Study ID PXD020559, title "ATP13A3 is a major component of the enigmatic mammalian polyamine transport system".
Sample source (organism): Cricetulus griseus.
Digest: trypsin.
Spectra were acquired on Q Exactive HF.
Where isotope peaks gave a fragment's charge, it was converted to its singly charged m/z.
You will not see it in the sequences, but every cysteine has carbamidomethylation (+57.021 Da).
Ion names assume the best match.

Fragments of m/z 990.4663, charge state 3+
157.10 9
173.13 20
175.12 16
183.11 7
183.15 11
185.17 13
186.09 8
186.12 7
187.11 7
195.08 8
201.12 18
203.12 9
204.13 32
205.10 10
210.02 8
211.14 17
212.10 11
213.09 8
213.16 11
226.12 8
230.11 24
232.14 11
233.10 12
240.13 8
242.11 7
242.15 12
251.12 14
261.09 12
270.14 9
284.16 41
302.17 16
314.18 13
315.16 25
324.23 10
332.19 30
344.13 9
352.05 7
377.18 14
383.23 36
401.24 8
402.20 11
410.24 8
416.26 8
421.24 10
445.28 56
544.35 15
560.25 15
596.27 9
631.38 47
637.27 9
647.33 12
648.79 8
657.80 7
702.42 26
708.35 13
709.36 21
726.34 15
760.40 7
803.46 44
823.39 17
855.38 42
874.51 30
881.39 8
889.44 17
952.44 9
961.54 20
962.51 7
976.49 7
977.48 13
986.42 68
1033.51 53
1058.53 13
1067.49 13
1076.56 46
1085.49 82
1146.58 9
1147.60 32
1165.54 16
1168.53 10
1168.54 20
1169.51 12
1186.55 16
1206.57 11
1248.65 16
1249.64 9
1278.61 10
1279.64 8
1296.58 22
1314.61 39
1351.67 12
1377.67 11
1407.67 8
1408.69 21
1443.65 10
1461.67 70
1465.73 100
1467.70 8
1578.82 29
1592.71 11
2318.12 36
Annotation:
173.13,int. SL-CO
183.11,int. SL-H2O
185.17,int. VL-CO
186.09,int. QG
186.12,y2-H2O
187.11,y2-NH3
201.12,int. SL
204.13,y2
212.10,int. TQ-H2O
213.16,int. VL
230.11,int. TQ
233.10,int. EM-CO
242.15,int. LQ
261.09,int. EM
270.14,b3-H2O
314.18,y3-H2O
315.16,y3-NH3
332.19,y3
377.18,int. TQF
445.28,y4
544.35,y5
631.38,y6
648.79,b12-H2O^2
657.80,b12^2
702.42,y7
726.34,b7
803.46,y8
855.38,b8
874.51,y9
961.54,y10
986.42,b9
1067.49,b10-H2O
1076.56,y11
1085.49,b10
1147.60,y12
1168.53,b11-H2O
1186.55,b11
1248.65,y13
1296.58,b12-H2O
1314.61,b12
1377.67,y14
1443.65,b13-H2O
1461.67,b13
1592.71,b14
First choice: SSLEATHEMVTQFMETADSATASVLQGK (prob. 0.98)
Chemical formula: C124H201N33O47S2
Monoisotopic mass: 2968.3794 Da
Error: -0.8 ppm
Matched intensity: 55%
Bond coverage: 20 of 27
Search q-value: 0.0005
Neutral mass: 2968.377 Da